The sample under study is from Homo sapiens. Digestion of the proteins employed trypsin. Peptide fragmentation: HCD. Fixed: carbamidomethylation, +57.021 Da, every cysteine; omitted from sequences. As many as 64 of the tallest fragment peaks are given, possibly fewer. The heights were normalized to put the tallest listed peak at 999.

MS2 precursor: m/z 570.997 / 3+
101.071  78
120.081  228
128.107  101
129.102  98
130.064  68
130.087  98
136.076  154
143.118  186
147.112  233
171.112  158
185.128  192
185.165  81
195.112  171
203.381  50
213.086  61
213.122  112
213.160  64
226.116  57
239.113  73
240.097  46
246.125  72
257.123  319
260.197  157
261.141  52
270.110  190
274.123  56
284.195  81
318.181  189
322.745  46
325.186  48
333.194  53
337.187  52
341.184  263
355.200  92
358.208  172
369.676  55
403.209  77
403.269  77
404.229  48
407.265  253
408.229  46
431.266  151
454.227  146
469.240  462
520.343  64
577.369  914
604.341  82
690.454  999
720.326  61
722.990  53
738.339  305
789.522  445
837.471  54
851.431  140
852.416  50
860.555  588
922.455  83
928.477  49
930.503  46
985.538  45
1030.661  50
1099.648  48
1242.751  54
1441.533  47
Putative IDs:
1. (ac)-AVQQPDGLAVLGIFLK - 99%
Chemical formula: C80H131N19O22
Theoretical neutral mass: 1709.9716 Da
Share of listed intensity explained: 80%
Protein match: Carbonic anhydrase 2 (CA2, P00918)
Protein positions: 133-148
Species: Homo sapiens
Fragment annotation: 690.45 -> y6; 577.37 -> y5; 860.56 -> y8; 469.24 -> b4; 789.52 -> y7; 257.12 -> internal-QQ; 738.34 -> b7; 341.18 -> b3; 407.27 -> y3; 147.11 -> y1; 120.08 -> F immonium; 185.13 -> a2; 270.11 -> internal-PDG; 318.18 -> internal-GIF; 143.12 -> internal-GL-CO; 195.11 -> b2-H2O; 171.11 -> internal-GL; 260.20 -> y2; 431.27 -> internal-LGIF; 454.23 -> internal-PDGLA; 851.43 -> b8; 213.12 -> b2; 130.09 -> y1-NH3; 129.10 -> y1-H2O; 922.46 -> b9; 284.20 -> internal-LAV; 185.17 -> internal-VL-CO; 101.07 -> Q immonium; 520.34 -> y4; 213.16 -> internal-VL; 213.09 -> internal-PD; 720.33 -> b7-H2O; 226.12 -> internal-QP; 1242.75 -> y12; 1030.66 -> y10